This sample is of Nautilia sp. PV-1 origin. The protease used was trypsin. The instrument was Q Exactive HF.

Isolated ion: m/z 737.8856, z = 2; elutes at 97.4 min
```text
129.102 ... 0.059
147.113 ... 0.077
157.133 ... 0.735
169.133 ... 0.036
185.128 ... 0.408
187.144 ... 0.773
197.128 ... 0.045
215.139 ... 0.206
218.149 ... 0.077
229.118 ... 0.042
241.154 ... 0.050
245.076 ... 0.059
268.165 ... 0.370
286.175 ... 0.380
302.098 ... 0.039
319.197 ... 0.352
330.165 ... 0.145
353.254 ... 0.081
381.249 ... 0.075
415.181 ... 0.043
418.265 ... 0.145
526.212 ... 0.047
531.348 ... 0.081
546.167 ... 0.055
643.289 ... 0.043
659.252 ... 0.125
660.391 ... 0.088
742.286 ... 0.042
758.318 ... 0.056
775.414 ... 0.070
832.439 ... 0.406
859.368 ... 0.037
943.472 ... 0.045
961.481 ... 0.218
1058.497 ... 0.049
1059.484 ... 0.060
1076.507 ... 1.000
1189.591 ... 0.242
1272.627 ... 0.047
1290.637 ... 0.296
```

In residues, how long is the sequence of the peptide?
It contains 14 residues.

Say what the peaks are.
147.113 (y1); 218.149 (y2); 319.197 (y3); 418.265 (y4); 531.348 (y5); 660.391 (y6); 775.414 (y7); 832.439 (y8); 961.481 (y9); 1076.507 (y10); 1189.591 (y11); 1290.637 (y12); 185.128 (b2); 286.175 (b3); 129.102 (y1-18); 943.472 (y9-18); 1058.497 (y10-18); 1059.484 (y10-17); 1272.627 (y12-18); 268.165 (b3-18); 381.249 (b4-18); 157.133 (a2); 187.144 (int(IT-28)); 197.128 (int(IT-18)); 215.139 (int(IT)); 229.118 (int(ID)); 245.076 (int(DE)); 302.098 (int(DEG)); 330.165 (int(TID)); 415.181 (int(IDEG))

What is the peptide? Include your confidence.
AITIDEGDELVTAK, 0.99

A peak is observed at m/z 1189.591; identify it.
The peak at m/z 1189.591 belongs to y11, i.e. the last 11 residues (IDEGDELVTAK), charge 1+.

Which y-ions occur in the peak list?
y1, y2, y3, y4, y5, y6, y7, y8, y9, y10, y11 and y12.

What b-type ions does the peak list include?
b2 and b3.

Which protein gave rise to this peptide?
DNA gyrase subunit A (gyrA, B9L8W8, Nautilia profundicola), residues 632 to 645.